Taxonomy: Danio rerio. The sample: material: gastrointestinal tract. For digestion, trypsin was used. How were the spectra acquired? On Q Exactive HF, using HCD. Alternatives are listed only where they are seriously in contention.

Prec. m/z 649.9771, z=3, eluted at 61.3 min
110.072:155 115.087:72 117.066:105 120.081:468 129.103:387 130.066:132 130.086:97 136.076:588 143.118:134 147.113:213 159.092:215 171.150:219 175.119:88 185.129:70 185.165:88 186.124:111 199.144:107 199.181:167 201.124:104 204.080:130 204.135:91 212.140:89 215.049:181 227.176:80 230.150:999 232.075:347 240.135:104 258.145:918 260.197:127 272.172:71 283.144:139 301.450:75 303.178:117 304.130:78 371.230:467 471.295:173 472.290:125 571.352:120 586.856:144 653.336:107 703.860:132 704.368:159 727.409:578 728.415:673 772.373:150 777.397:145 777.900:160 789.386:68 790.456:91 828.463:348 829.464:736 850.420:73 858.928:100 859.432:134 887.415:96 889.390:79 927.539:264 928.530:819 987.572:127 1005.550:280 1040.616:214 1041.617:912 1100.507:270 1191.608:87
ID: AC[Carbamidomethyl]YFTNWSQYRPGIGK - high
Molecular formula: C89H126N24O24S
Theoretical neutral mass: 1946.9098 Da
Precursor error: -0.1 ppm
Cleavages seen: 9 of 15
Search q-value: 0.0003
Protein: Chitinase, acidic.3 isoform X1 (chia.3, A0AC58GPZ0)
Location: 24-39
Protein's organism: Danio rerio
Peptide ends: one end was not made by the enzyme
Assignments:
110.072 155 unassigned
115.087 72 unassigned
117.066 105 unassigned
120.081 468 imm. F
129.103 387 y(1)-H2O
130.066 132 unassigned
130.086 97 y(1)-NH3
136.076 588 imm. Y
143.118 134 unassigned
147.113 213 y(1)
159.092 215 imm. W
171.150 219 unassigned
175.119 88 unassigned
185.129 70 unassigned
185.165 88 unassigned
186.124 111 y(2)-H2O
199.144 107 unassigned
199.181 167 unassigned
201.124 104 unassigned
204.080 130 a(2)
204.135 91 y(2)
212.140 89 unassigned
215.049 181 unassigned
227.176 80 unassigned
230.150 999 unassigned
232.075 347 b(2)
240.135 104 unassigned
258.145 918 unassigned
260.197 127 unassigned
272.172 71 unassigned
283.144 139 unassigned
301.450 75 unassigned
303.178 117 unassigned
304.130 78 unassigned
371.230 467 unassigned
471.295 173 y(5)
472.290 125 unassigned
571.352 120 unassigned
586.856 144 unassigned
653.336 107 y(11)++
703.860 132 y(12)++
704.368 159 y(12)++ isotope
727.409 578 unassigned
728.415 673 unassigned
772.373 150 unassigned
777.397 145 y(13)++
777.900 160 y(13)++ isotope
789.386 68 unassigned
790.456 91 y(7)
828.463 348 unassigned
829.464 736 unassigned
850.420 73 y(14)-NH3++
858.928 100 y(14)++
859.432 134 y(14)++ isotope
887.415 96 unassigned
889.390 79 unassigned
927.539 264 unassigned
928.530 819 unassigned
987.572 127 unassigned
1005.550 280 y(9)
1040.616 214 unassigned
1041.617 912 unassigned
1100.507 270 unassigned
1191.608 87 unassigned